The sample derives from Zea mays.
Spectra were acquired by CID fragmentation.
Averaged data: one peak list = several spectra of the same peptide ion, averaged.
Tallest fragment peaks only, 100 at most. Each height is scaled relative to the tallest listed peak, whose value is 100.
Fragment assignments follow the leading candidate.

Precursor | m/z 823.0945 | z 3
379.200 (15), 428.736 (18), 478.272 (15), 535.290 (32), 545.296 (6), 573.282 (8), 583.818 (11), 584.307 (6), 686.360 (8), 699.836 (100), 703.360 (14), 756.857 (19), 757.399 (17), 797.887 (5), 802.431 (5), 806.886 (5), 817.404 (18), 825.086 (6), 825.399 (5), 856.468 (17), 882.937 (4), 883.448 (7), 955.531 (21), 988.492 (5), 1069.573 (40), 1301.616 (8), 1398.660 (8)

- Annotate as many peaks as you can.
  y5 545.296, y7 +SA 703.360, y8 +V 802.431, y10 +DA 988.492, y13 +PDT 1301.616, y14 +P 1398.660, y14++ 699.836, y15++ +N 756.857, b6 573.282, b7 +I 686.360, b8 +A 757.399, b8++ 379.200, b9 +V 856.468, b9++ 428.736, b10 +V 955.531, b10++ 478.272, b11 +N 1069.573, b11++ 535.290, b12++ +P 583.818, b16++ 797.887, b18++ +AV 882.937, p-NH3+++ 817.404, b18++ M+1 883.448

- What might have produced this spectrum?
  HGHGALIAVVNPPDTDAVSAAAVER
How sure: 0.99
Next best: nothing close

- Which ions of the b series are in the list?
  b6, b7, b8, b9, b10, b11, b12, b16 and b18.